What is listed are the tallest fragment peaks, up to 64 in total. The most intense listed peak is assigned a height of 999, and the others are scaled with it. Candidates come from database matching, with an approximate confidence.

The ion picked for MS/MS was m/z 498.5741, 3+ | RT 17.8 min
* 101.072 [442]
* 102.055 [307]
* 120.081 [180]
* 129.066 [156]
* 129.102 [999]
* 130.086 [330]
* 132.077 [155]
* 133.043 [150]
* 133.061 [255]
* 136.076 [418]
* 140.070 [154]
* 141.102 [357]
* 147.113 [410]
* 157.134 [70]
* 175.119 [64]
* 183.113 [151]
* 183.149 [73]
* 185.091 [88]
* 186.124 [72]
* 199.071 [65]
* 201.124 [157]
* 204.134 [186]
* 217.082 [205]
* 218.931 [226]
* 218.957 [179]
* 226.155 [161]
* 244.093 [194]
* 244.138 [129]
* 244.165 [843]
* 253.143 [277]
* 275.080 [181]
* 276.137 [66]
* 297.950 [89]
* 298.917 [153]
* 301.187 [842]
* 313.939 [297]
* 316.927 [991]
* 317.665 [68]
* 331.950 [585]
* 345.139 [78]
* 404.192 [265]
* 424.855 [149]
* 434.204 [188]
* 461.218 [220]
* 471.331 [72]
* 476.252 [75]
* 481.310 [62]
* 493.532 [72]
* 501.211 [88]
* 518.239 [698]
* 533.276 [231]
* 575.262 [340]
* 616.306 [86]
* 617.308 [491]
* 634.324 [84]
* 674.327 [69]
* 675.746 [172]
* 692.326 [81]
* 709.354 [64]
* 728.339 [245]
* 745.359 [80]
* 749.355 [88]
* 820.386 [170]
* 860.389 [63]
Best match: [+57.0215]-KM[+15.9949]TVTDQVNC[+57.0215]PK, 65%; alternatively K[+57.0215]M[+15.9949]TVTDQVNC[+57.0215]PK, 10%
Same sequence; the site is what is uncertain.
Labelled peaks (best match):
101.072 imm. Q
129.102 y1-H2O
130.086 y1-NH3
133.043 imm. C(cam)
147.113 y1
186.124 b1
226.155 y2-H2O
244.165 y2
317.665 b5++
345.139 int. TDQ
404.192 y3
434.204 b3
501.211 y4-NH3
518.239 y4
533.276 b4
616.306 b5-H2O
617.308 y5
634.324 b5
728.339 y6-NH3
745.359 y6
749.355 b6
860.389 y7

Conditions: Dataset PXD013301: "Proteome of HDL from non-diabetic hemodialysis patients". Taxon: Homo sapiens. Experimental condition: material: HDL from plasma; clinical group: hemodialysis, non-diabetic. The peptides come from proteins digested with trypsin. Analysis was carried out on Q Exactive.